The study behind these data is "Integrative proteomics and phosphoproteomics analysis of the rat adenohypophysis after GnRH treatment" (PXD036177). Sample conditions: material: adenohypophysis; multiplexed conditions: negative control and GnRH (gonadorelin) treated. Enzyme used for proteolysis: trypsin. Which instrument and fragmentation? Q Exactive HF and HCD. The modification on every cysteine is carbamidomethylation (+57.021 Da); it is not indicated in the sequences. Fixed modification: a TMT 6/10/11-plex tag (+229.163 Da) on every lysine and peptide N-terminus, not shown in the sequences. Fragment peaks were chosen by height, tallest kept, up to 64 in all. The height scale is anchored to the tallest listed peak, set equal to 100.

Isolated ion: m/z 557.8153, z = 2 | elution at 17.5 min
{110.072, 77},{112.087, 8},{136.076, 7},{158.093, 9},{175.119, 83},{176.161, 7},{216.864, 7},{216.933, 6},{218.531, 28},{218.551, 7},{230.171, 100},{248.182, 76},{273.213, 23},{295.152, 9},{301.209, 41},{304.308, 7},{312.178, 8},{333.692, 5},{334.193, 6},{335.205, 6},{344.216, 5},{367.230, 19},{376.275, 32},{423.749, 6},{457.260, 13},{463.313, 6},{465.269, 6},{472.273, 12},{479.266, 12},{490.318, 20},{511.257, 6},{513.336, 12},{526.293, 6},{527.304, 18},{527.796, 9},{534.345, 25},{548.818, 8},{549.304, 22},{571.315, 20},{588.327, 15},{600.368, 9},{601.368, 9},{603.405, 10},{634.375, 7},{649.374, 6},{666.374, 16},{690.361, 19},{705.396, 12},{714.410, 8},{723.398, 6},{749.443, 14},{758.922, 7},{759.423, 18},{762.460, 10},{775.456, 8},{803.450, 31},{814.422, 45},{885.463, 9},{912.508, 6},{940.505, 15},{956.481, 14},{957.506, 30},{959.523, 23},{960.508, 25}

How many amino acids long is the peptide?
Its length is 7 residues.

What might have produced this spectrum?
APEYLHR (95%)

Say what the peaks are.
y1 (175.119); y2 (312.178); y4 (588.327); y6 (814.422); b1 (301.209); b3 (527.304); b4 (690.361); b5 (803.450); b6 (940.505); y1-NH3 (158.093); y2-NH3 (295.152); a1 (273.213); a5 (775.456); precursor-NH3++ (549.304); imm H (110.072); imm R-NH3 (112.087); imm Y (136.076); tag ion (230.171)

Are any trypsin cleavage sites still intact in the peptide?
Zero.